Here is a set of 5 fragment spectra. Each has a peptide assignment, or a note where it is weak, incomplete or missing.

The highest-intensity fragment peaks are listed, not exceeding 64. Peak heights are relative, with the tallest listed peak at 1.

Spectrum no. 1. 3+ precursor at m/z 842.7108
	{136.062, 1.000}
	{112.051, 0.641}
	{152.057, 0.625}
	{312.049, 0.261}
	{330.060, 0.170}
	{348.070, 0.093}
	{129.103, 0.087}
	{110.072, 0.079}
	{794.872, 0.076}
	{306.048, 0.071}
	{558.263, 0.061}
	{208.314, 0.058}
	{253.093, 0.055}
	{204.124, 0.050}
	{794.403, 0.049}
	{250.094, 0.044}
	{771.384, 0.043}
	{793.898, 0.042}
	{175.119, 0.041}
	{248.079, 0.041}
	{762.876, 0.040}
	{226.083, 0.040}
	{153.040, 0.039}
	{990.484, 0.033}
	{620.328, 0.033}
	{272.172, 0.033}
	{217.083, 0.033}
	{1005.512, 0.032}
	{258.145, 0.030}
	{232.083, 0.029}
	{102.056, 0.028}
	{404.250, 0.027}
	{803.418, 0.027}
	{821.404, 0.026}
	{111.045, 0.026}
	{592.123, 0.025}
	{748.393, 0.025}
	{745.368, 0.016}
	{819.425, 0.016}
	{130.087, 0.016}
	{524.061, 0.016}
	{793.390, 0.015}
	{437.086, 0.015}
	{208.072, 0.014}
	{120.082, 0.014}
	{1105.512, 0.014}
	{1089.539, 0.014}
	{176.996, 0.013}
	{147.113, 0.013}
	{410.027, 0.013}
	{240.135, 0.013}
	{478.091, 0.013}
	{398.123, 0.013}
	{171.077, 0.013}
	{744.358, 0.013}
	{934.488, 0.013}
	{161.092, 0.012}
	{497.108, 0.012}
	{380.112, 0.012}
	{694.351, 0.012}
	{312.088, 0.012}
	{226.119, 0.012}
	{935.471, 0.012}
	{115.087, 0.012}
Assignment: GSEQRPPS[+79.9663]LATDTDGNAQSEKEK as its M+1 isotope
P(correct): 65%
Other possibilities: GSEQRPPSLAT[+79.9663]DTDGNAQSEKEK as its M+1 isotope (15%); GSEQRPPSLATDT[+79.9663]DGNAQSEKEK as its M+1 isotope (10%)
Protein match: Protein transport protein sec73 (NCU01465, V5ILK3)
Protein's organism: Neurospora crassa
Fragment annotation, taking the likeliest candidate:
	{136.062, 1.000} <none>
	{112.051, 0.641} <none>
	{152.057, 0.625} <none>
	{312.049, 0.261} <none>
	{330.060, 0.170} <none>
	{348.070, 0.093} <none>
	{129.103, 0.087} <y1-H2O>
	{110.072, 0.079} <none>
	{794.872, 0.076} <y15-H2O^2>
	{306.048, 0.071} <none>
	{558.263, 0.061} <b5>
	{208.314, 0.058} <none>
	{253.093, 0.055} <none>
	{204.124, 0.050} <none>
	{794.403, 0.049} <none>
	{250.094, 0.044} <none>
	{771.384, 0.043} <none>
	{793.898, 0.042} <none>
	{175.119, 0.041} <none>
	{248.079, 0.041} <none>
	{762.876, 0.040} <none>
	{226.083, 0.040} <none>
	{153.040, 0.039} <none>
	{990.484, 0.033} <y9>
	{620.328, 0.033} <y5>
	{272.172, 0.033} <none>
	{217.083, 0.033} <none>
	{1005.512, 0.032} <b10-H3PO4>
	{258.145, 0.030} <y2-H2O>
	{232.083, 0.029} <none>
	{102.056, 0.028} <imm(E)>
	{404.250, 0.027} <y3>
	{803.418, 0.027} <none>
	{821.404, 0.026} <none>
	{111.045, 0.026} <none>
	{592.123, 0.025} <none>
	{748.393, 0.025} <none>
	{745.368, 0.016} <none>
	{819.425, 0.016} <y7>
	{130.087, 0.016} <y1-NH3>
	{524.061, 0.016} <none>
	{793.390, 0.015} <none>
	{437.086, 0.015} <none>
	{208.072, 0.014} <none>
	{120.082, 0.014} <none>
	{1105.512, 0.014} <y10>
	{1089.539, 0.014} <none>
	{176.996, 0.013} <none>
	{147.113, 0.013} <y1>
	{410.027, 0.013} <none>
	{240.135, 0.013} <none>
	{478.091, 0.013} <none>
	{398.123, 0.013} <none>
	{171.077, 0.013} <none>
	{744.358, 0.013} <none>
	{934.488, 0.013} <none>
	{161.092, 0.012} <none>
	{497.108, 0.012} <none>
	{380.112, 0.012} <none>
	{694.351, 0.012} <none>
	{312.088, 0.012} <none>
	{226.119, 0.012} <none>
	{935.471, 0.012} <none>
	{115.087, 0.012} <none>

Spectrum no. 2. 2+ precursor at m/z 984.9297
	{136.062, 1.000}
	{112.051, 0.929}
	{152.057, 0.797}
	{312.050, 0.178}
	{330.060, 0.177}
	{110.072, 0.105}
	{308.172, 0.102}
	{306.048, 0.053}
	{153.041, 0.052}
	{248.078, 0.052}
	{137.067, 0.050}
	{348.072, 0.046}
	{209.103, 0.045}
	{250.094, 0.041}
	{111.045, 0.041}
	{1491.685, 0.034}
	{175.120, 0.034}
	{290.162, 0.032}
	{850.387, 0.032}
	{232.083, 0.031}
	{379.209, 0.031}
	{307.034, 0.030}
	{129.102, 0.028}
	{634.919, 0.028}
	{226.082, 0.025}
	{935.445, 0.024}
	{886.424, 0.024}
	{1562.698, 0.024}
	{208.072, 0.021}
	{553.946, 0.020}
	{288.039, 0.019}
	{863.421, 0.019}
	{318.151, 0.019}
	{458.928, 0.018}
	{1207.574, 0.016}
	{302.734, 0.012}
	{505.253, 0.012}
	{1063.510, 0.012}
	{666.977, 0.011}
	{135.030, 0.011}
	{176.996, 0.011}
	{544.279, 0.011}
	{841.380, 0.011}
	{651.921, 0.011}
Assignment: AVHAGSS[+79.9663]AGSAESETGSVQR as its M+1 isotope
P(correct): 40%
Other possibilities: AVHAGS[+79.9663]SAGSAESETGSVQR as its M+1 isotope (40%); AVHAGSSAGS[+79.9663]AESETGSVQR as its M+1 isotope (10%)
Protein match: Eukaryotic translation initiation factor 3 subunit A (eif3a, Q7RWT1)
Protein's organism: Neurospora crassa
Fragment annotation, taking the likeliest candidate:
	{136.062, 1.000} <none>
	{112.051, 0.929} <none>
	{152.057, 0.797} <none>
	{312.050, 0.178} <none>
	{330.060, 0.177} <none>
	{110.072, 0.105} <imm(H)>
	{308.172, 0.102} <b3>
	{306.048, 0.053} <none>
	{153.041, 0.052} <none>
	{248.078, 0.052} <none>
	{137.067, 0.050} <none>
	{348.072, 0.046} <none>
	{209.103, 0.045} <none>
	{250.094, 0.041} <none>
	{111.045, 0.041} <none>
	{1491.685, 0.034} <y16-H3PO4>
	{175.120, 0.034} <y1>
	{290.162, 0.032} <b3-H2O>
	{850.387, 0.032} <y18-H3PO4^2>
	{232.083, 0.031} <none>
	{379.209, 0.031} <b4>
	{307.034, 0.030} <none>
	{129.102, 0.028} <none>
	{634.919, 0.028} <none>
	{226.082, 0.025} <none>
	{935.445, 0.024} <precursor-H3PO4^2>
	{886.424, 0.024} <none>
	{1562.698, 0.024} <y17-H3PO4>
	{208.072, 0.021} <none>
	{553.946, 0.020} <none>
	{288.039, 0.019} <none>
	{863.421, 0.019} <y8>
	{318.151, 0.019} <none>
	{458.928, 0.018} <none>
	{1207.574, 0.016} <y12>
	{302.734, 0.012} <none>
	{505.253, 0.012} <b6-H2O>
	{1063.510, 0.012} <y10>
	{666.977, 0.011} <none>
	{135.030, 0.011} <none>
	{176.996, 0.011} <none>
	{544.279, 0.011} <none>
	{841.380, 0.011} <none>
	{651.921, 0.011} <none>

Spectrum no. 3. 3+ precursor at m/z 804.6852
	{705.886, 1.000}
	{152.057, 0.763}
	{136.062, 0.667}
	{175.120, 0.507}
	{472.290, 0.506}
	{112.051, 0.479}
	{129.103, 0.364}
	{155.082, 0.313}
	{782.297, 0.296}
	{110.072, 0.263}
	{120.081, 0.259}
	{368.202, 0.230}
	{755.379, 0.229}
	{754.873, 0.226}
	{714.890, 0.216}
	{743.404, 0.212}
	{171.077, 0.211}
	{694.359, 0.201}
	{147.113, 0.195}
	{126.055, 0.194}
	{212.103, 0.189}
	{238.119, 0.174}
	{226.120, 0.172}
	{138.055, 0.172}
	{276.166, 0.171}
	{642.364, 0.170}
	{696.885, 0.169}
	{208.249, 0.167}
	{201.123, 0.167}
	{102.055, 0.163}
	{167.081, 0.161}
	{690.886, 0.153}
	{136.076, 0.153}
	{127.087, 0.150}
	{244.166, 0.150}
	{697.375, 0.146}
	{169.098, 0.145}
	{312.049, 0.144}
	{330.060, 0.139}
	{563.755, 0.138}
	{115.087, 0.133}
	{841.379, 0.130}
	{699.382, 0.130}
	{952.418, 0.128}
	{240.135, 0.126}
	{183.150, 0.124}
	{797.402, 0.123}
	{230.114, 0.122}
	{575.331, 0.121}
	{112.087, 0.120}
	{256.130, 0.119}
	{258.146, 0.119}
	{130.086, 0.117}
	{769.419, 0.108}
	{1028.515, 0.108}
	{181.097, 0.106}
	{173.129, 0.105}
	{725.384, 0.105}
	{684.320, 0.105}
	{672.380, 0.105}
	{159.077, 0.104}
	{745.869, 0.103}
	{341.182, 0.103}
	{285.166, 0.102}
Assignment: RQT[+79.9663]GMGALGSTSGPGMTTS[+79.9663]PVTR as its M+2 isotope
P(correct): 85%
Other possibilities: RQT[+79.9663]GMGALGSTSGPGMTT[+79.9663]SPVTR as its M+2 isotope (5%)
Mods: phosphorylation on T3 and phosphorylation on S19
Protein match: phosphoinositide 5-phosphatase (NCU03298, Q7SEP4)
Protein's organism: Neurospora crassa
Order taken from the database: R1-Q2, T3-A7, L8-G9, S10-G13, P14-M16, T17-S19, P20-V21
Fragment annotation, taking the likeliest candidate:
	{705.886, 1.000} <none>
	{152.057, 0.763} <none>
	{136.062, 0.667} <none>
	{175.120, 0.507} <y1>
	{472.290, 0.506} <y4>
	{112.051, 0.479} <none>
	{129.103, 0.364} <none>
	{155.082, 0.313} <none>
	{782.297, 0.296} <b7>
	{110.072, 0.263} <none>
	{120.081, 0.259} <none>
	{368.202, 0.230} <b3-H3PO4>
	{755.379, 0.229} <none>
	{754.873, 0.226} <none>
	{714.890, 0.216} <none>
	{743.404, 0.212} <y7-H3PO4>
	{171.077, 0.211} <none>
	{694.359, 0.201} <none>
	{147.113, 0.195} <none>
	{126.055, 0.194} <none>
	{212.103, 0.189} <GPG internal>
	{238.119, 0.174} <none>
	{226.120, 0.172} <none>
	{138.055, 0.172} <none>
	{276.166, 0.171} <y2>
	{642.364, 0.170} <y6-H3PO4>
	{696.885, 0.169} <none>
	{208.249, 0.167} <none>
	{201.123, 0.167} <none>
	{102.055, 0.163} <none>
	{167.081, 0.161} <none>
	{690.886, 0.153} <none>
	{136.076, 0.153} <none>
	{127.087, 0.150} <none>
	{244.166, 0.150} <none>
	{697.375, 0.146} <none>
	{169.098, 0.145} <none>
	{312.049, 0.144} <none>
	{330.060, 0.139} <none>
	{563.755, 0.138} <y10^2>
	{115.087, 0.133} <none>
	{841.379, 0.130} <y7>
	{699.382, 0.130} <none>
	{952.418, 0.128} <b9>
	{240.135, 0.126} <LGS-H2O internal>
	{183.150, 0.124} <none>
	{797.402, 0.123} <b8-H3PO4>
	{230.114, 0.122} <none>
	{575.331, 0.121} <none>
	{112.087, 0.120} <imm(R-NH3)>
	{256.130, 0.119} <none>
	{258.146, 0.119} <LGS internal>
	{130.086, 0.117} <none>
	{769.419, 0.108} <none>
	{1028.515, 0.108} <y10-H3PO4>
	{181.097, 0.106} <none>
	{173.129, 0.105} <none>
	{725.384, 0.105} <none>
	{684.320, 0.105} <b7-H3PO4>
	{672.380, 0.105} <none>
	{159.077, 0.104} <none>
	{745.869, 0.103} <none>
	{341.182, 0.103} <none>
	{285.166, 0.102} <b2>

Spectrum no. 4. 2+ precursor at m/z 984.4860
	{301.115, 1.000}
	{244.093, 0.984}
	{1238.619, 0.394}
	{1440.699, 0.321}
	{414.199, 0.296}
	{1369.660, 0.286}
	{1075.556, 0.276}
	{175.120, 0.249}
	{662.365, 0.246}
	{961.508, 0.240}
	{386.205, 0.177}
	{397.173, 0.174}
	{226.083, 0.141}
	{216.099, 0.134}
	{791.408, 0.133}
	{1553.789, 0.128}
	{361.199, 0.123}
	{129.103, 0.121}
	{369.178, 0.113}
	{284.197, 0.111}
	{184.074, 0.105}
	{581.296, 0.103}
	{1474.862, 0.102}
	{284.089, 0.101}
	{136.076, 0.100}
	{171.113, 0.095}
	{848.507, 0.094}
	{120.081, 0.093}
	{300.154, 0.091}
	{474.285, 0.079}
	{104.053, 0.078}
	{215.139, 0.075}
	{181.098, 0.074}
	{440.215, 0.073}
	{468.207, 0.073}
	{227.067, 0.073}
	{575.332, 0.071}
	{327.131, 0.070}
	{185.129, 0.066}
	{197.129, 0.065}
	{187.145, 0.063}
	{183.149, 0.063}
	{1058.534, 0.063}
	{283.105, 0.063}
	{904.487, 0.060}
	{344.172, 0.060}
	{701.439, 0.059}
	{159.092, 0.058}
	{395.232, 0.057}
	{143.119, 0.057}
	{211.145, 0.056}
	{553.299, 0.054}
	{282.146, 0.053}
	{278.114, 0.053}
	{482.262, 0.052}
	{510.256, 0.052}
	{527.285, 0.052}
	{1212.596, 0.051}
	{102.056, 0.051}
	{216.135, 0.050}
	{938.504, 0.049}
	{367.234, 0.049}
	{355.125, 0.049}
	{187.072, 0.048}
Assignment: NEGLLAMYNGLESTLWR as its M+1 isotope
P(correct): 99%
Mods: none
Protein match: Mitochondrial 2-oxodicarboxylate carrier 1 (NCU04837, Q7S6J8)
Protein's organism: Neurospora crassa
Order taken from the database: N1-E2
Fragment annotation:
	{301.115, 1.000} <b3>
	{244.093, 0.984} <b2>
	{1238.619, 0.394} <y10>
	{1440.699, 0.321} <y12>
	{414.199, 0.296} <b4>
	{1369.660, 0.286} <y11>
	{1075.556, 0.276} <y9>
	{175.120, 0.249} <y1>
	{662.365, 0.246} <y5>
	{961.508, 0.240} <y8>
	{386.205, 0.177} <a4>
	{397.173, 0.174} <b4-NH3>
	{226.083, 0.141} <b2-H2O>
	{216.099, 0.134} <a2>
	{791.408, 0.133} <y6>
	{1553.789, 0.128} <y13>
	{361.199, 0.123} <y2>
	{129.103, 0.121} <none>
	{369.178, 0.113} <none>
	{284.197, 0.111} <GLL internal>
	{184.074, 0.105} <none>
	{581.296, 0.103} <b6-NH3>
	{1474.862, 0.102} <none>
	{284.089, 0.101} <b3-NH3>
	{136.076, 0.100} <imm(Y)>
	{171.113, 0.095} <GL internal>
	{848.507, 0.094} <none>
	{120.081, 0.093} <none>
	{300.154, 0.091} <EGL internal>
	{474.285, 0.079} <y3>
	{104.053, 0.078} <imm(M)>
	{215.139, 0.075} <TL internal>
	{181.098, 0.074} <none>
	{440.215, 0.073} <none>
	{468.207, 0.073} <none>
	{227.067, 0.073} <b2-NH3>
	{575.332, 0.071} <y4>
	{327.131, 0.070} <none>
	{185.129, 0.066} <LA internal>
	{197.129, 0.065} <TL-H2O internal>
	{187.145, 0.063} <TL-CO internal>
	{183.149, 0.063} <none>
	{1058.534, 0.063} <y9-NH3>
	{283.105, 0.063} <b3-H2O>
	{904.487, 0.060} <y7>
	{344.172, 0.060} <y2-NH3>
	{701.439, 0.059} <none>
	{159.092, 0.058} <imm(W)>
	{395.232, 0.057} <none>
	{143.119, 0.057} <GL-CO internal>
	{211.145, 0.056} <none>
	{553.299, 0.054} <none>
	{282.146, 0.053} <EGL-H2O internal>
	{278.114, 0.053} <YN internal>
	{482.262, 0.052} <none>
	{510.256, 0.052} <b5-NH3>
	{527.285, 0.052} <b5>
	{1212.596, 0.051} <none>
	{102.056, 0.051} <imm(E)>
	{216.135, 0.050} <none>
	{938.504, 0.049} <none>
	{367.234, 0.049} <none>
	{355.125, 0.049} <none>
	{187.072, 0.048} <EG internal>

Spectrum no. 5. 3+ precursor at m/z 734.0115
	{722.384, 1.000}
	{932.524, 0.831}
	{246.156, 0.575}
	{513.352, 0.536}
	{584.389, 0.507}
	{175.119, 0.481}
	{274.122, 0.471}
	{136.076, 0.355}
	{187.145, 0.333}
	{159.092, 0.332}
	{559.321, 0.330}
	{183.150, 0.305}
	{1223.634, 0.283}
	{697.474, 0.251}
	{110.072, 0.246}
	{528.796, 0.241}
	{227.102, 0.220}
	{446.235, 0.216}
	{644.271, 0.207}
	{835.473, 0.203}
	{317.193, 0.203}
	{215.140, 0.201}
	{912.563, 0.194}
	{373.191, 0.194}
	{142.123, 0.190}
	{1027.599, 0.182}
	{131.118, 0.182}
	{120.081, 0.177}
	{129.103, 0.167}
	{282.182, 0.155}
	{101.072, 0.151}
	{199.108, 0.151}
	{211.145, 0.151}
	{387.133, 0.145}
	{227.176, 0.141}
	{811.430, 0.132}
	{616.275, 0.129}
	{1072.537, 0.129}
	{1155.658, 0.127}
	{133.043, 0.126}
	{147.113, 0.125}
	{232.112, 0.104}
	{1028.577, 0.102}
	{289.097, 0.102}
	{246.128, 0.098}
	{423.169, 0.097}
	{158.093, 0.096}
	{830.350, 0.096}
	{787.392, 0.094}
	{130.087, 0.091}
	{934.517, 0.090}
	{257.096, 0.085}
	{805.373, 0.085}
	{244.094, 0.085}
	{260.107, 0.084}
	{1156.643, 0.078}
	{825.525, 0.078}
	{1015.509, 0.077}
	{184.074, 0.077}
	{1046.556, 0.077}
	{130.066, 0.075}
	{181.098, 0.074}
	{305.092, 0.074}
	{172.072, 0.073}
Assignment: IC[+57.0215]VYC[+57.0215]GASAGN[+0.9840]NPIYLEAAR
P(correct): 50%
Other possibilities: IC[+57.0215]VYC[+57.0215]GASAGNNPIYLEAAR as its M+1 isotope (35%); IC[+57.0215]VYC[+57.0215]GASAGNN[+0.9840]PIYLEAAR (5%)
Protein match: Lysine decarboxylase-like protein (NCU06711, Q1K6Y0)
Protein's organism: Neurospora crassa
Fragment annotation, taking the likeliest candidate:
	{722.384, 1.000} <y6>
	{932.524, 0.831} <y8>
	{246.156, 0.575} <y2>
	{513.352, 0.536} <none>
	{584.389, 0.507} <none>
	{175.119, 0.481} <y1>
	{274.122, 0.471} <b2>
	{136.076, 0.355} <imm(Y)>
	{187.145, 0.333} <none>
	{159.092, 0.332} <none>
	{559.321, 0.330} <y5>
	{183.150, 0.305} <none>
	{1223.634, 0.283} <none>
	{697.474, 0.251} <none>
	{110.072, 0.246} <none>
	{528.796, 0.241} <none>
	{227.102, 0.220} <none>
	{446.235, 0.216} <y4>
	{644.271, 0.207} <none>
	{835.473, 0.203} <y7>
	{317.193, 0.203} <y3>
	{215.140, 0.201} <none>
	{912.563, 0.194} <none>
	{373.191, 0.194} <b3>
	{142.123, 0.190} <none>
	{1027.599, 0.182} <none>
	{131.118, 0.182} <none>
	{120.081, 0.177} <none>
	{129.103, 0.167} <none>
	{282.182, 0.155} <none>
	{101.072, 0.151} <none>
	{199.108, 0.151} <none>
	{211.145, 0.151} <none>
	{387.133, 0.145} <none>
	{227.176, 0.141} <none>
	{811.430, 0.132} <none>
	{616.275, 0.129} <none>
	{1072.537, 0.129} <none>
	{1155.658, 0.127} <none>
	{133.043, 0.126} <imm(C(cam))>
	{147.113, 0.125} <none>
	{232.112, 0.104} <none>
	{1028.577, 0.102} <none>
	{289.097, 0.102} <C[+57.0215]GA internal>
	{246.128, 0.098} <a2>
	{423.169, 0.097} <C[+57.0215]VY internal>
	{158.093, 0.096} <y1-NH3>
	{830.350, 0.096} <none>
	{787.392, 0.094} <none>
	{130.087, 0.091} <none>
	{934.517, 0.090} <none>
	{257.096, 0.085} <none>
	{805.373, 0.085} <none>
	{244.094, 0.085} <AGN[+0.9840] internal>
	{260.107, 0.084} <none>
	{1156.643, 0.078} <none>
	{825.525, 0.078} <none>
	{1015.509, 0.077} <none>
	{184.074, 0.077} <none>
	{1046.556, 0.077} <y9>
	{130.066, 0.075} <none>
	{181.098, 0.074} <none>
	{305.092, 0.074} <none>
	{172.072, 0.073} <none>

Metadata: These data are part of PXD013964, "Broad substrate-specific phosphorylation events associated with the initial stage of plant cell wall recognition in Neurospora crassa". Sample organism: Neurospora crassa. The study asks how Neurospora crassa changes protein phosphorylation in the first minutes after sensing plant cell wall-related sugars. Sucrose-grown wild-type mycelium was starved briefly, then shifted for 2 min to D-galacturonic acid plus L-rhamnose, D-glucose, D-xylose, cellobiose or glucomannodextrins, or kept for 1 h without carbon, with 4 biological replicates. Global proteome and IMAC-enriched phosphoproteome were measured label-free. The protease used was trypsin. The mass spectrometer was Q Exactive.